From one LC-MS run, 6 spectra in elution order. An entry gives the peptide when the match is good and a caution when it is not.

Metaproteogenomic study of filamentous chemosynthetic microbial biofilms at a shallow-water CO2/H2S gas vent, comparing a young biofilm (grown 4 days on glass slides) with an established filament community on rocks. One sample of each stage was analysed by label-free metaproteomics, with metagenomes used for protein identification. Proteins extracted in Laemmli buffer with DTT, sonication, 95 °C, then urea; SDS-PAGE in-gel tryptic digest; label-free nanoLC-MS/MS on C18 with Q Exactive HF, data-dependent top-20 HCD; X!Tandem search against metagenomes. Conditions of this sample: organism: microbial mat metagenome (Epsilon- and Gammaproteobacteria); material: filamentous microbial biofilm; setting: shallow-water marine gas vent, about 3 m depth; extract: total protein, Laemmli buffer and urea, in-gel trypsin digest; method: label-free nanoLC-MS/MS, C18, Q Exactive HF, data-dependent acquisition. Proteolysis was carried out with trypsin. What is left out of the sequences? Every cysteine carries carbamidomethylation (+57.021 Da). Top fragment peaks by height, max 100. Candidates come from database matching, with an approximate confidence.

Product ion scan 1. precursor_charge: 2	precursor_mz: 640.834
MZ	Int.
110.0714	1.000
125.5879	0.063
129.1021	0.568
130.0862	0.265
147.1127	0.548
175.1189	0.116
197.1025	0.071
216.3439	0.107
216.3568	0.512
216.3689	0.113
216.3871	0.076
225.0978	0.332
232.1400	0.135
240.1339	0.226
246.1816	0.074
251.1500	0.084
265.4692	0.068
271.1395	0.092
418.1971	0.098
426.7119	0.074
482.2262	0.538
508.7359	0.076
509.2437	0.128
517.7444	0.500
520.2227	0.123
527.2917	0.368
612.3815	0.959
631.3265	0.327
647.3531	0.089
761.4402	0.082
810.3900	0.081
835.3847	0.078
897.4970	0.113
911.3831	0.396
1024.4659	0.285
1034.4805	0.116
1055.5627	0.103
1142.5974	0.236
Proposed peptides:
1. HSSAHLMAQAVK isolated at M+1	almost certain, 99%
Annotation: {"110.0714": "immonium H", "129.1021": "y1-H2O", "130.0862": "y1-NH3", "147.1127": "y1", "197.1025": "a2", "225.0978": "b2", "246.1816": "y2", "251.1500": "HL internal", "271.1395": "AQA internal", "418.1971": "b8 2+", "482.2262": "b9 2+", "508.7359": "b10-H2O 2+", "517.7444": "b10 2+", "520.2227": "b5", "631.3265": "parent-H2O 2+", "647.3531": "y6", "835.3847": "b8", "897.4970": "y8", "1034.4805": "b10", "1055.5627": "y10", "1142.5974": "y11"}

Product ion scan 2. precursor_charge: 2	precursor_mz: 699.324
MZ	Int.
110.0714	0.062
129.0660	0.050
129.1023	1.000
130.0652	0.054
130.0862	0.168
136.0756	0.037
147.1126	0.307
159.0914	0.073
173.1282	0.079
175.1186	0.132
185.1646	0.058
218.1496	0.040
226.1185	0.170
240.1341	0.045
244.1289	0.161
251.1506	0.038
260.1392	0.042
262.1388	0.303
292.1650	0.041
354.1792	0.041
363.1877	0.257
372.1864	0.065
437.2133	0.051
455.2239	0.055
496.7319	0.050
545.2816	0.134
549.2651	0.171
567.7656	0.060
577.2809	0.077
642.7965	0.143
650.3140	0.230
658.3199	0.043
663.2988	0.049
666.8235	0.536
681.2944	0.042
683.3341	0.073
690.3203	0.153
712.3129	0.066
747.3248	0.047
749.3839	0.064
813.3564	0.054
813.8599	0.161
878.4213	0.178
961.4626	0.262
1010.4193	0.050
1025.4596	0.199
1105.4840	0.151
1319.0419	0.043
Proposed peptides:
1. AGDKM(ox)EVTWTDK isolated at M+1	almost certain, 99%
Annotation: {"129.0660": "b2", "129.1023": "y1-H2O", "130.0862": "y1-NH3", "147.1126": "y1", "159.0914": "immonium W", "244.1289": "y2-H2O", "262.1388": "y2", "354.1792": "b4-H2O", "363.1877": "y3", "372.1864": "b4", "455.2239": "b5-CH4SO", "545.2816": "y9-CH4SO 2+", "549.2651": "y4", "577.2809": "y9 2+", "650.3140": "y5", "663.2988": "y11 2+", "666.8235": "parent-CH4SO 2+", "683.3341": "b7-CH4SO", "747.3248": "b7", "749.3839": "y6", "878.4213": "y7", "961.4626": "y8-CH4SO", "1025.4596": "y8"}

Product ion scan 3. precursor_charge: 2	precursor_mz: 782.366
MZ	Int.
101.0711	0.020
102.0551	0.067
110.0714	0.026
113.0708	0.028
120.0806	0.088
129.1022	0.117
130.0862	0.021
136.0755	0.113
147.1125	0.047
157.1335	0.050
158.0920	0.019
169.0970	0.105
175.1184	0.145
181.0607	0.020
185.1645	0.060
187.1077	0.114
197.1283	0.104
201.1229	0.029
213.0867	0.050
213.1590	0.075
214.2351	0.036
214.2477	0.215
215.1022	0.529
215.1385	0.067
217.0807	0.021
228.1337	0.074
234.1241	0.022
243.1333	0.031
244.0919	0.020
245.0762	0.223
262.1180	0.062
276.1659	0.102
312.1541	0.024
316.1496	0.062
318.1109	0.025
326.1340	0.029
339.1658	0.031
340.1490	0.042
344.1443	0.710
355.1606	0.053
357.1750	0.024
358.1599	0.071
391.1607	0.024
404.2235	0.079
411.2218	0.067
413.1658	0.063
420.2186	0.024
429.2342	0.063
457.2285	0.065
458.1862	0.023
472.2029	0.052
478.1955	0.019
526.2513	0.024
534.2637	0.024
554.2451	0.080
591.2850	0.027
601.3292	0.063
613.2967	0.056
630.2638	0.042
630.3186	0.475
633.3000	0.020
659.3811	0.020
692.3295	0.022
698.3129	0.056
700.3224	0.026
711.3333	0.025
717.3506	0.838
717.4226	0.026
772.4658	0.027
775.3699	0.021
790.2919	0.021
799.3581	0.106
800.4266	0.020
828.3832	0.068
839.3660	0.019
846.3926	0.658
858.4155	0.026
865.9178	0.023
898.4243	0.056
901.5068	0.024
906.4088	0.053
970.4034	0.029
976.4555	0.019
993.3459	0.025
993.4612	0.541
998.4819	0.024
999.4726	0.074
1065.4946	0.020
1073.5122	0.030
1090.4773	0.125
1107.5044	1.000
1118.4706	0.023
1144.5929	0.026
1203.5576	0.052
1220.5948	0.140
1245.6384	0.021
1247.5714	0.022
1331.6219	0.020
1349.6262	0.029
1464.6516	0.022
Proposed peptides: none found

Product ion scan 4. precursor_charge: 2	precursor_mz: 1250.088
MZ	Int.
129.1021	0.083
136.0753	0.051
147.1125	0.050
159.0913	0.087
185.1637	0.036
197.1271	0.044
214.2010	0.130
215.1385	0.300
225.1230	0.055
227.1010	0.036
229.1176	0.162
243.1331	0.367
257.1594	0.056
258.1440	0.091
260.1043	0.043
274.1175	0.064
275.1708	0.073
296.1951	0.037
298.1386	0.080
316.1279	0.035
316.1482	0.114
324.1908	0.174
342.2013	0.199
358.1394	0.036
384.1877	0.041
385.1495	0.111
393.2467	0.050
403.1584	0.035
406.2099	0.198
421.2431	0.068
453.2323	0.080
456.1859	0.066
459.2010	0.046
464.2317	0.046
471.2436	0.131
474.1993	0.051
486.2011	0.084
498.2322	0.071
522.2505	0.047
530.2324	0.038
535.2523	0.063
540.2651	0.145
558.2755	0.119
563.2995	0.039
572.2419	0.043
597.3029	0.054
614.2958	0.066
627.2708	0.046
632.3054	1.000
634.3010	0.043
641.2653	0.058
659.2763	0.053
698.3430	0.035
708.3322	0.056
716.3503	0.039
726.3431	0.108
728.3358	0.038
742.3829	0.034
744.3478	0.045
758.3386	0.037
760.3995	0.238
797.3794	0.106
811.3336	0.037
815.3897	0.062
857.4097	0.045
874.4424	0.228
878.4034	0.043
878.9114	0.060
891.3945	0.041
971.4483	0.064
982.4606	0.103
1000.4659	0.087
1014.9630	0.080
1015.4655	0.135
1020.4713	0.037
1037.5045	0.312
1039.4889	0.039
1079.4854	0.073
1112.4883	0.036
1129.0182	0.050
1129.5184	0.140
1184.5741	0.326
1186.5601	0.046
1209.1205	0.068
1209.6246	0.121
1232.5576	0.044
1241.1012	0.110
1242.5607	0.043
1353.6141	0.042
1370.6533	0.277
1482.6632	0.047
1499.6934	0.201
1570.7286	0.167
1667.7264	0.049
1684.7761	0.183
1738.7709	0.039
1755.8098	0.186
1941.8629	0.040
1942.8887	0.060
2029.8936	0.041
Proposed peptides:
1. EIVT(fo)SWANAEWFYNKPEMQK	highly likely, 90%
Annotation: {"129.1021": "y1-H2O", "136.0753": "immonium Y", "147.1125": "y1", "159.0913": "immonium W", "215.1385": "a2", "225.1230": "b2-H2O", "227.1010": "PE internal", "229.1176": "VT(fo) internal", "243.1331": "b2", "257.1594": "y2-H2O", "258.1440": "y2-NH3", "260.1043": "MQ internal", "274.1175": "SW internal", "275.1708": "y2", "298.1386": "VT(fo)S-H2O internal", "316.1279": "EW internal", "316.1482": "VT(fo)S internal", "324.1908": "b3-H2O", "342.2013": "b3", "358.1394": "PEM internal", "385.1495": "T(fo)SW-H2O internal", "403.1584": "T(fo)SW internal", "406.2099": "y3", "453.2323": "b4-H2O", "471.2436": "b4", "474.1993": "T(fo)SWA internal", "486.2011": "PEMQ internal", "535.2523": "y4", "540.2651": "b5-H2O", "558.2755": "b5", "614.2958": "y5-H2O", "632.3054": "y5", "726.3431": "b6-H2O", "742.3829": "y6-H2O", "744.3478": "b6", "760.3995": "y6", "797.3794": "b7-H2O", "815.3897": "b7", "857.4097": "y7-NH3", "874.4424": "y7", "878.4034": "y14 2+", "878.9114": "y14 2+ isotope", "971.4483": "y15 2+", "982.4606": "b9-H2O", "1000.4659": "b9", "1014.9630": "y16 2+", "1015.4655": "y16 2+ isotope", "1020.4713": "y8-NH3", "1037.5045": "y8", "1079.4854": "y17 2+", "1112.4883": "b10-NH3", "1129.0182": "y18 2+", "1129.5184": "b10", "1184.5741": "y9", "1353.6141": "y10-NH3", "1370.6533": "y10", "1482.6632": "y11-NH3", "1499.6934": "y11", "1570.7286": "y12", "1684.7761": "y13", "1738.7709": "y14-NH3", "1755.8098": "y14"}

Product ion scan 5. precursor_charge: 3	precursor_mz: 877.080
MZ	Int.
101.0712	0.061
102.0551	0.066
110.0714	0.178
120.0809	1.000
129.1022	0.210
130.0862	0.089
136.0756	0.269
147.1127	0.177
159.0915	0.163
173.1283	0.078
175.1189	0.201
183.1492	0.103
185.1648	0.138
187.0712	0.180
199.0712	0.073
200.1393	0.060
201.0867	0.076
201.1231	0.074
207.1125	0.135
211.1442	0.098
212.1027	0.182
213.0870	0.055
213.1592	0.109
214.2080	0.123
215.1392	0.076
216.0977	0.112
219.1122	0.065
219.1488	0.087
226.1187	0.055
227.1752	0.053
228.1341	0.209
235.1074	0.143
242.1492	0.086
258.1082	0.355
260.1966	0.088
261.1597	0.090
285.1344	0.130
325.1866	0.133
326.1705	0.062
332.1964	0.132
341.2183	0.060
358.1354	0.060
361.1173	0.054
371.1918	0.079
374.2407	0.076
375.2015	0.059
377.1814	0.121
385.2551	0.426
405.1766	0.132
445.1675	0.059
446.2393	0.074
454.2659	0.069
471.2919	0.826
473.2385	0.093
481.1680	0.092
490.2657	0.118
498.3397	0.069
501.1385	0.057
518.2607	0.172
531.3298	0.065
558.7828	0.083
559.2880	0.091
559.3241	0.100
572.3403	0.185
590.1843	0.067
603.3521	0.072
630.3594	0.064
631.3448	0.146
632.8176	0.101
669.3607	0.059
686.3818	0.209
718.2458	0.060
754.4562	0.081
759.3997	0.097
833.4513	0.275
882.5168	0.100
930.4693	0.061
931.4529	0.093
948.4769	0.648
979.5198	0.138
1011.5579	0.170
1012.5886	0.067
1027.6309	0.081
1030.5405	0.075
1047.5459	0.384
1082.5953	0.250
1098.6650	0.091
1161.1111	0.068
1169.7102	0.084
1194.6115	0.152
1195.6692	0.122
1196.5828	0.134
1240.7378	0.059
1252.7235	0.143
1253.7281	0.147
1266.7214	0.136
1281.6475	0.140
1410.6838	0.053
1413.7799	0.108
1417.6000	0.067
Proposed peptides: unassigned

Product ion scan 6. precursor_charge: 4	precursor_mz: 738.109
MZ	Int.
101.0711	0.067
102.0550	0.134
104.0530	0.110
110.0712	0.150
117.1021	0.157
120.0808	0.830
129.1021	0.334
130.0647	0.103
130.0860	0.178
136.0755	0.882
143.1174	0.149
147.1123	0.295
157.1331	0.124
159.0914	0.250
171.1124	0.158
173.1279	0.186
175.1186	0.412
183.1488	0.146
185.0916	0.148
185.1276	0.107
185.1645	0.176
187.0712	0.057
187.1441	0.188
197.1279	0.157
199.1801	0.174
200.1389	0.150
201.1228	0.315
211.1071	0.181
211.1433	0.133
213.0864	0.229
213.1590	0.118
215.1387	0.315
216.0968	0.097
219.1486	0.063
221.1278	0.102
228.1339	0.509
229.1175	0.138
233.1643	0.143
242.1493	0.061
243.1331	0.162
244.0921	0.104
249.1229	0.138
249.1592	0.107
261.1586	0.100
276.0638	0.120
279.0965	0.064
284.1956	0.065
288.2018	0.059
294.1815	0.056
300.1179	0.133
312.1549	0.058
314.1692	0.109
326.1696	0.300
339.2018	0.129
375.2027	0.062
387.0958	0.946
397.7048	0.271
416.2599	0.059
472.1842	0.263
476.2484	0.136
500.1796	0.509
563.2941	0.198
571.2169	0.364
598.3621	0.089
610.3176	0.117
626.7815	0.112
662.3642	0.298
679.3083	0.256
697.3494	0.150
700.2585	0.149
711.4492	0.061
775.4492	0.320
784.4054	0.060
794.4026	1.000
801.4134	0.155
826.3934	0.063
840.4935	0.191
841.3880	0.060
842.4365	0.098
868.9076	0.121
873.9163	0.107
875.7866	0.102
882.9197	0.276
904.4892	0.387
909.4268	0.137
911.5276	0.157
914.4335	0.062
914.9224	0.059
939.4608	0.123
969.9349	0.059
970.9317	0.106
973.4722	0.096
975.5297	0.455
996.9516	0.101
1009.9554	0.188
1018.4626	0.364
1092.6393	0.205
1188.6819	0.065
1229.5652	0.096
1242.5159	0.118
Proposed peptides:
1. VQFTPDLLPSDIIGTEIYDPSTNTFK with a potassium ion in place of a proton (+37.956 Da); the site is not settled	highly likely, 90%
Annotation: {"101.0711": "immonium Q", "120.0808": "immonium F", "129.1021": "y1-H2O", "130.0860": "y1-NH3", "136.0755": "immonium Y", "147.1123": "y1", "200.1389": "a2", "211.1071": "b2-NH3", "228.1339": "b2", "284.1956": "IIG internal", "294.1815": "y2", "300.1179": "PSD internal", "326.1696": "PDL internal", "375.2027": "b3", "397.7048": "y7 2+", "476.2484": "b4", "610.3176": "y5", "697.3494": "y6", "794.4026": "y7", "801.4134": "b7", "868.9076": "y15 2+", "909.4268": "y8", "969.9349": "y17 2+", "1009.9554": "y18-NH3 2+", "1018.4626": "y18 2+"}